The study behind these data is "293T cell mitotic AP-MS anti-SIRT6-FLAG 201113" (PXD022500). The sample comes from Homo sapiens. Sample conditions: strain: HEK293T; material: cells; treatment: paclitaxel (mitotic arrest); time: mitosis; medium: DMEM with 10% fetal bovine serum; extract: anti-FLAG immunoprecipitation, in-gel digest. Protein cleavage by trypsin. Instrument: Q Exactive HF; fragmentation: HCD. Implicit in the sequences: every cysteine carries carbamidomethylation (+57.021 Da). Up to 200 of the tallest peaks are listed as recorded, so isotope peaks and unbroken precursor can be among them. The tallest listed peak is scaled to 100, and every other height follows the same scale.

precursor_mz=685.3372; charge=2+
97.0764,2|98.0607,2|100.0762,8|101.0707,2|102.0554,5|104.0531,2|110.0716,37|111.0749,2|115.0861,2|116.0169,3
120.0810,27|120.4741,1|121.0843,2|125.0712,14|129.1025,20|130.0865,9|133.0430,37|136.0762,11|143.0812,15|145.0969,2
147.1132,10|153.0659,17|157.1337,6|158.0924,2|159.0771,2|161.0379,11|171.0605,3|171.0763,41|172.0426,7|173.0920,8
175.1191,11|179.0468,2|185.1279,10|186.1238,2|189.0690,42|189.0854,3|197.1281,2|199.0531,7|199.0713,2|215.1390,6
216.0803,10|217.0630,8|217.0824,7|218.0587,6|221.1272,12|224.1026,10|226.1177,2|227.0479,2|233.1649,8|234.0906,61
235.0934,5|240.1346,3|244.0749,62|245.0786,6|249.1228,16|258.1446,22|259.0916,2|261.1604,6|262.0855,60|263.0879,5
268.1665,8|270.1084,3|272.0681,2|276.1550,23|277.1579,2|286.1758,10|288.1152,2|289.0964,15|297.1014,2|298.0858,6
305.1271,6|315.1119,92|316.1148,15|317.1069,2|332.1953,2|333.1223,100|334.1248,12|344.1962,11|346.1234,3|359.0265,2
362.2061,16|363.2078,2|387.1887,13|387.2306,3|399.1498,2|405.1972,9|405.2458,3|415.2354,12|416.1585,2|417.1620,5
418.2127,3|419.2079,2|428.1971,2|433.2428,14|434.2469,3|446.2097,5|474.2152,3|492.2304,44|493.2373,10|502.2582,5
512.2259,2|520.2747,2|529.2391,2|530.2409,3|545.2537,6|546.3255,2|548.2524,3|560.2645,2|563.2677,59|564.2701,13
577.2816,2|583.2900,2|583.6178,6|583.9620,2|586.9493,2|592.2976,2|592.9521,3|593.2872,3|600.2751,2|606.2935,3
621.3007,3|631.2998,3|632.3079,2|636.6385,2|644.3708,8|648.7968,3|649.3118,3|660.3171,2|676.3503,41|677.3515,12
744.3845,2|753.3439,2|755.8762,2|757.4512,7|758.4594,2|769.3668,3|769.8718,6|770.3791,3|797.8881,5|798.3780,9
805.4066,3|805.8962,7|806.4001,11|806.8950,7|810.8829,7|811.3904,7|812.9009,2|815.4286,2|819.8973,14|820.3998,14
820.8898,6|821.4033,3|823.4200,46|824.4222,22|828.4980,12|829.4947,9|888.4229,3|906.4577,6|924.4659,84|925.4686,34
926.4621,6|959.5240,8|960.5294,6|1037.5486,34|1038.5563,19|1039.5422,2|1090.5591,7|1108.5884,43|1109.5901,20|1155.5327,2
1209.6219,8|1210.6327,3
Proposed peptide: CTALTFIASEEK, secure, 99%
Share of listed intensity explained: 68% | Cleavages seen: 10 of 11 | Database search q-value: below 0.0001 | Precursor neutral mass: 1368.660 Da | Order not shown by the fragments: C1-T2
Peak annotations: y1 147.1132 | y2 276.1550 | y3 405.1972 | y4 492.2304 | y5 563.2677 | y6 676.3503 | y7 823.4200 | y8 924.4659 | y9 1037.5486 | y10 1108.5884 | b2 262.0855 | b3 333.1223 | b4 446.2097 | y1-H2O 129.1025 | y1-NH3 130.0865 | y2-H2O 258.1446 | y3-H2O 387.1887 | y4-H2O 474.2152 | y5-H2O 545.2537 | y7-H2O 805.4066 | y7-NH3 806.4001 | y8-H2O 906.4577 | b2-H2O 244.0749 | b3-H2O 315.1119 | b4-H2O 428.1971 | b5-H2O 529.2391 | a1 133.0430 | a2 234.0906 | a3 305.1271 | a4 418.2127 | int(TA-CO) 145.0969 | int(AL-CO) 157.1337 | int(AS) 159.0771 | int(TA) 173.0920 | int(AL) 185.1279 | int(SE-CO) 189.0854 | int(LT-H2O) 197.1281 | int(SE-H2O) 199.0713 | int(LT) 215.1390 | int(SE) 217.0824 | int(TF-CO) 221.1272 | int(FI-CO) 233.1649 | int(TF) 249.1228 | int(EE) 259.0916 | int(FI) 261.1604 | int(TAL-H2O) 268.1665 | int(TAL) 286.1758 | int(FIA) 332.1953 | int(LTF-H2O) 344.1962 | int(SEE) 346.1234 | int(LTF) 362.2061 | int(ASEE) 417.1620 | int(ALTF) 433.2428 | immonium E 102.0554 | immonium F 120.0810 | immonium F M+1 121.0843 | a2 M+1 235.0934 | b2-H2O M+1 245.0786 | b2 M+1 263.0879 | y2 M+1 277.1579 | b3-H2O M+1 316.1148 | b3 M+1 334.1248 | int(LTF) M+1 363.2078 | int(ALTF) M+1 434.2469 | y4 M+1 493.2373 | y5 M+1 564.2701 | y6 M+1 677.3515 | y7 M+1 824.4222 | y8 M+1 925.4686 | y9 M+1 1038.5563 | y10 M+1 1109.5901